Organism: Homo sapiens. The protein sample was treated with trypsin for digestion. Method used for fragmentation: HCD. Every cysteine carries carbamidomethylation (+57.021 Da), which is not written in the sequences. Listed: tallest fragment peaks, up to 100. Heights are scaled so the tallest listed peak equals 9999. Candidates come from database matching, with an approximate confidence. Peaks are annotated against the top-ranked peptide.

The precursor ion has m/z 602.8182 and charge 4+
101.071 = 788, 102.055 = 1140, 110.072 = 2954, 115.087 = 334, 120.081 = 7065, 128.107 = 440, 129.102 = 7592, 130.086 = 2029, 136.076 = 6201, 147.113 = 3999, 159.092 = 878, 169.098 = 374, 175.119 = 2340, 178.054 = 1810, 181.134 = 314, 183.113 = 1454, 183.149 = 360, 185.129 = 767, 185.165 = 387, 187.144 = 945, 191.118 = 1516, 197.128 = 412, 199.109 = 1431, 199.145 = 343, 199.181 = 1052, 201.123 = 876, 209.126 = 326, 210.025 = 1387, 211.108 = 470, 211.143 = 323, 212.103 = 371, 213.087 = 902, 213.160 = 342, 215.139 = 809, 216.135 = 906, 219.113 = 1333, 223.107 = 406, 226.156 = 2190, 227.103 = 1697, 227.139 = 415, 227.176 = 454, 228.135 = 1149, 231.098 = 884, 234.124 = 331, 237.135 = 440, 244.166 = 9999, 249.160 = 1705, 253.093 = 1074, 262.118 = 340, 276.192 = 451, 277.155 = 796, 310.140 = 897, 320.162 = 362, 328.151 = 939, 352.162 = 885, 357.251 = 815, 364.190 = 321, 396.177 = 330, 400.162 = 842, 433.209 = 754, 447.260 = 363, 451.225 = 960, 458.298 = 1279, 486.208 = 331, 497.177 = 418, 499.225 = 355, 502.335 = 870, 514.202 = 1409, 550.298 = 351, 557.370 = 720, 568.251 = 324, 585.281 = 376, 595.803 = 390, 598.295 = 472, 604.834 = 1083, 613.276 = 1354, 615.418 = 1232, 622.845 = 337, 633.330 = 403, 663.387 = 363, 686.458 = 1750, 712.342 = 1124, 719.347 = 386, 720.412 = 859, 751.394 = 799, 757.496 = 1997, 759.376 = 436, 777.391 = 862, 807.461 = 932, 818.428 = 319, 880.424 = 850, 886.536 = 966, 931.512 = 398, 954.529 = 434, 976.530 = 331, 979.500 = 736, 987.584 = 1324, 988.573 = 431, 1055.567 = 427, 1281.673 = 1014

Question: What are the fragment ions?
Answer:
102.055	E immonium
110.072	H immonium
120.081	F immonium
129.102	y1-H2O
130.086	y1-NH3
136.076	Y immonium
147.113	y1
211.108	b2-NH3
226.156	y2-H2O
227.139	y2-NH3
228.135	b2
244.166	y2
310.140	int. PET-H2O
328.151	int. PET
352.162	int. DHV
357.251	y3
364.190	int. YVT
400.162	int. FDH
458.298	y4
514.202	int. NFDH
557.370	y5
807.461	y7
954.529	y8
1281.673	y11

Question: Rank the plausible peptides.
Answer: INFDHVVSSKPETFSYVTLPK
How sure: 99%

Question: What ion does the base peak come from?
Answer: m/z 244.166 is y2: the last 2 residues (PK), charge 1+.